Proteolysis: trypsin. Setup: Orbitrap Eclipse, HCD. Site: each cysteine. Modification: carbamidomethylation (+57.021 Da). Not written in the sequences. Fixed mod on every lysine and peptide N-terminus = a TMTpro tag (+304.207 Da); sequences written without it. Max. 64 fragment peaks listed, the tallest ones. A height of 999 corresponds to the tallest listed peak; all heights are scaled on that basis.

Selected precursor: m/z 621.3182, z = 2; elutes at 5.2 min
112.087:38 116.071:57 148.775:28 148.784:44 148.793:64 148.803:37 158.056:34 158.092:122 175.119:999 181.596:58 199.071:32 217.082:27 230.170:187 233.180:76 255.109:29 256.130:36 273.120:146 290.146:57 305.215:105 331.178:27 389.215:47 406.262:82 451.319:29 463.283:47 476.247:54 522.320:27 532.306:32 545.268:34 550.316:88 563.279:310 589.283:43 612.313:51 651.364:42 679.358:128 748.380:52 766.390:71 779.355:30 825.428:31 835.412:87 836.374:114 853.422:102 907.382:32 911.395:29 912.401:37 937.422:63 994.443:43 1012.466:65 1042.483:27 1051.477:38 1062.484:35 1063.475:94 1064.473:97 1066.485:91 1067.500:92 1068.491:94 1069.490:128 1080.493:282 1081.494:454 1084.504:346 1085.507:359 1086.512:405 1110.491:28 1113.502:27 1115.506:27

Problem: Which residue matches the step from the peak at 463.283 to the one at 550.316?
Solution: gap=87.033; residue=serine (S); residue mass=87.032

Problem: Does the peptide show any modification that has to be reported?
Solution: No modifications to list.

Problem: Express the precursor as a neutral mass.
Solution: 1240.622 Da, calculated as (m/z − 1.00728) × 2.

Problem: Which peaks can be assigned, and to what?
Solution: [(175.119, "y1 +R"), (290.146, "y2 +D"), (389.215, "y3 +V"), (476.247, "y4 +S"), (563.279, "y5 +S"), (779.355, "y7 +SE"), (836.374, "y8 +G"), (406.262, "b1 +T"), (463.283, "b2 +G"), (550.316, "b3 +S"), (679.358, "b4 +E"), (766.390, "b5 +S"), (853.422, "b6 +S"), (158.092, "y1-NH3"), (273.120, "y2-NH3"), (545.268, "y5-H2O"), (532.306, "b3-H2O"), (748.380, "b5-H2O"), (835.412, "b6-H2O"), (522.320, "a3"), (651.364, "a4"), (825.428, "a6"), (612.313, "p-H2O^2+"), (199.071, "int(SE-H2O)"), (217.082, "int(SE)"), (112.087, "immonium R-NH3"), (305.215, "whole tag")]

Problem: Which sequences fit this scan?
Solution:
1) TGSESSVDR (confident)